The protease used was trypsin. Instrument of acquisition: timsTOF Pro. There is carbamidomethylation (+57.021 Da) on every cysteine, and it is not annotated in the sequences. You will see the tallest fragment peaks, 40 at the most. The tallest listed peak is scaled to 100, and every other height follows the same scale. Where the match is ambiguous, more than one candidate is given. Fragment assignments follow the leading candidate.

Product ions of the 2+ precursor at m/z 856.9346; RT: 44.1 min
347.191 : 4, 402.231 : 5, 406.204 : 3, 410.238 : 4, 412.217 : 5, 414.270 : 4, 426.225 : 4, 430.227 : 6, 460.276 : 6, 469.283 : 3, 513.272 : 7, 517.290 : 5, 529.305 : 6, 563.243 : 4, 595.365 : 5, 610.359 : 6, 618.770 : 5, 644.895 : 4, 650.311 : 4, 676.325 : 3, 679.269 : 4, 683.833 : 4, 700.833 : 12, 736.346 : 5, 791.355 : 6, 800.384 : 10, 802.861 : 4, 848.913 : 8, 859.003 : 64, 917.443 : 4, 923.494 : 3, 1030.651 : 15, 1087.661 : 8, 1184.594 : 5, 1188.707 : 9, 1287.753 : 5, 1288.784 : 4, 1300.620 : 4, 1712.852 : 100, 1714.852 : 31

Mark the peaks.
y_3 347.191; y_4 460.276; y_10 1184.594; y_11++ 650.311; y_12++ 700.833; y_13++ 736.346; y_15++ 800.384; b_7 676.325; b_8 791.355; b_13++ 683.833; b_12-NH3++ 618.770; parent 1712.852

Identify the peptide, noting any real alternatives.
IGAATDFDGNYKIEAK - 0.90

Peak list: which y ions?
y3, y4, y10, y11, y12, y13 and y15.

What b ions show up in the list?
b7, b8 and b13.

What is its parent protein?
SusC/RagA family TonB-linked outer membrane protein (BKM63_05075, A0A1J7CPY2), residues 62 to 77; the same sequence is also encoded elsewhere (other genes: 1).

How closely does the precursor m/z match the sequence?
Calculated m/z 856.9281 implies an error of +7.5 ppm.